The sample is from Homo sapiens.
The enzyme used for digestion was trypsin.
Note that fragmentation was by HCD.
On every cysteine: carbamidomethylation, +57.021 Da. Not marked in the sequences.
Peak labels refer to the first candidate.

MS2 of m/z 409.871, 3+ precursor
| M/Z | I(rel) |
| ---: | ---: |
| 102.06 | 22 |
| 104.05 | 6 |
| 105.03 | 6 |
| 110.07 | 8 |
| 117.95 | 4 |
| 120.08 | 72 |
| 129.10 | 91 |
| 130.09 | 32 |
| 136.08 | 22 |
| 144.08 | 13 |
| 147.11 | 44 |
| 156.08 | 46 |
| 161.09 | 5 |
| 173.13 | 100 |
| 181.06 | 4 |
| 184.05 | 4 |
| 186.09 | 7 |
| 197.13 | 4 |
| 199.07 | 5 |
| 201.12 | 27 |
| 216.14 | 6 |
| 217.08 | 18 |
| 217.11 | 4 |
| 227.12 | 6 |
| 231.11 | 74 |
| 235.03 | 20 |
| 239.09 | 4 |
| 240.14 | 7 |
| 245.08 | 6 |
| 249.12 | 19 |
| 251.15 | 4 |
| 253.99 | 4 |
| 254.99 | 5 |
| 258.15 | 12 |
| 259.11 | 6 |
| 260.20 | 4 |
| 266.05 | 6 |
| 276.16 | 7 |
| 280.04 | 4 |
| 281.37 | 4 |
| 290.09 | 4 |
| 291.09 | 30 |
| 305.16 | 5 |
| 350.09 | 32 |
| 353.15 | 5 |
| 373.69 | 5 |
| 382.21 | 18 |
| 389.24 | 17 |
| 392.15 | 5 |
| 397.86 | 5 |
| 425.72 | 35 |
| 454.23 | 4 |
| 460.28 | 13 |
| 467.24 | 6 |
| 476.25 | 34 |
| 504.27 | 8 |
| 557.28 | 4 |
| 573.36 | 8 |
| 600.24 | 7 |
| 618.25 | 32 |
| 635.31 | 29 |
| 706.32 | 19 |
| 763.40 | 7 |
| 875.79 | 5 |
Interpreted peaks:
- y_1 +K, 147.11
- y_2 +E, 276.16
- y_3 +L, 389.24
- y_4 +D, 504.27
- y_5 +M, 635.31
- y_6 +K, 763.40
- y_6^2, 382.21
- y_7^2 +S, 425.72
- y_8^2 +T, 476.25
- y_1-H2O, 129.10
- y_1-NH3, 130.09
- y_2-H2O, 258.15
- y_6-NH3^2, 373.69
- y_8-H2O^2, 467.24
- b_2-H2O, 259.11
- b_6-H2O, 706.32
- a_1, 102.06
- a_2, 249.12
- M immonium, 104.05
- F immonium, 120.08
Leading candidate: EFTSKMDLEK
Conf.: 0.99
Other possibilities: none
Chemical formula: C53H86N12O19S; Intensity explained: 45%; Backbone bonds with an ion: 8 of 9; Protein match: Cytoplasmic dynein 1 heavy chain 1 (DYNC1H1, Q14204); Location: 3108-3117; Protein's organism: Homo sapiens; Measured neutral mass: 1226.591 Da; Order not fixed by the main ion series: E1-F2